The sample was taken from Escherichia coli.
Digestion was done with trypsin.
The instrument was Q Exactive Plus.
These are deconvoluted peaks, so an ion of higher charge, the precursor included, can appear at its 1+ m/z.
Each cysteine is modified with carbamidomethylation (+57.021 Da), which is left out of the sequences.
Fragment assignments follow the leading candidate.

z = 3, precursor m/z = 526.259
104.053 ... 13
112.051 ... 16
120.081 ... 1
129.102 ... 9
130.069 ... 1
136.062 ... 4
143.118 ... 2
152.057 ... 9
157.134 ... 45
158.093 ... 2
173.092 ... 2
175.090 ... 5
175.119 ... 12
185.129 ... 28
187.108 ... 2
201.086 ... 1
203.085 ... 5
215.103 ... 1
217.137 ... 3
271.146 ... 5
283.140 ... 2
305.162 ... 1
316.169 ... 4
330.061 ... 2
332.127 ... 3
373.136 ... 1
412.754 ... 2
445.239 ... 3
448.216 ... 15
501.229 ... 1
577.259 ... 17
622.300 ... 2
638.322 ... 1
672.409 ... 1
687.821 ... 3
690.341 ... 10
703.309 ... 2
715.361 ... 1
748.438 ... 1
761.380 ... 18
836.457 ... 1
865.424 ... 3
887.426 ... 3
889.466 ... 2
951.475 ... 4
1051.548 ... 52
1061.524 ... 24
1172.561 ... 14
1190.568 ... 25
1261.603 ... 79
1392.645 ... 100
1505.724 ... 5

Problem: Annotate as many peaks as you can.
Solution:
175.119: y1 +R
448.216: y4 +GTD
577.259: y5 +E
690.341: y6 +I
761.380: y7 +A
445.239: y8^2 +K
1061.524: y10 +GD
1190.568: y11 +E
1261.603: y12 +A
1392.645: y13 +M
1505.724: y14 +L
185.129: b2 +AL
316.169: b3 +M
887.426: b9
158.093: y1-NH3
1172.561: y11-H2O
622.300: y12-H2O^2
687.821: y13-H2O^2
157.134: a2
173.092: AE-CO internal
175.090: MA-CO internal
201.086: AE internal
203.085: MA internal
332.127: MAE internal
373.136: AEGD internal
104.053: Imm-M

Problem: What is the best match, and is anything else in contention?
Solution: ALMAEGDKAIEGTDR
Match probability: 99%
Lower-ranked matches: -

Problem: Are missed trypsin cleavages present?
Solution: 1 missed, following K8.

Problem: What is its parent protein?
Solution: Acetyl-coenzyme A synthetase (acs, Q8X5T5), residues 363 to 377.